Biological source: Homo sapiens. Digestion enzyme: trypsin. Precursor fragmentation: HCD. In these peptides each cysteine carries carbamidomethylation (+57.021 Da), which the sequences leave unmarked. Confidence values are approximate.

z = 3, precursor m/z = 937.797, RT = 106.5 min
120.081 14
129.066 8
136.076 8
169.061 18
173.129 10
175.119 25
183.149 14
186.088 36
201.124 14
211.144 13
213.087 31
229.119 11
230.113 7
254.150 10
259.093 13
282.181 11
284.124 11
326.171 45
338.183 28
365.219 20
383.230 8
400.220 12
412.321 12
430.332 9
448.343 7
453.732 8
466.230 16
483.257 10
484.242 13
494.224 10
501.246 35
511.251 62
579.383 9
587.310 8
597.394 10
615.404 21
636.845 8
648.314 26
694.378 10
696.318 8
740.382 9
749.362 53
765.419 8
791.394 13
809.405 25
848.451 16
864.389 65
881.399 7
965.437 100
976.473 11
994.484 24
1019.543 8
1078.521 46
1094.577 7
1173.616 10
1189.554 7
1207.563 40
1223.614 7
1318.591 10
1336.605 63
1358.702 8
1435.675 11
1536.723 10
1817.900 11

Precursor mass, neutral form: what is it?
First m/z − 1.00728, then × 3: 2810.369 Da.

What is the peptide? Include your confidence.
GQPDLPEGSLPIATVEELTDTFYYR
Chance of being right: 0.99

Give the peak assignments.
ion	m/z
y7	965.437
y6	864.389
y10	1336.605
b5	511.251
y5	749.362
y8	1078.521
int(PDL)	326.171
y9	1207.563
b2	186.088
y3	501.246
int(PD)	213.087
y2	338.183
y4	648.314
y1	175.119
b10	994.484
b2-NH3	169.061
imm(F)	120.081
int(SL)	201.124
int(LP-CO)	183.149
int(EE)	259.093
int(PEGSL)	484.242
int(LP)	211.144
int(PEG)	284.124
int(PIA)	282.181
y11	1435.675
int(DL)	229.119
b10-H2O	976.473
y15	1817.900
int(SL-CO)	173.129
a5	483.257
y12	1536.723
b5-NH3	494.224
y10-H2O	1318.591
int(PIAT)	383.230
b14-H2O	1358.702
imm(Y)	136.076
b9	881.399
y9-H2O	1189.554

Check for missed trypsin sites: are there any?
No missed cleavages.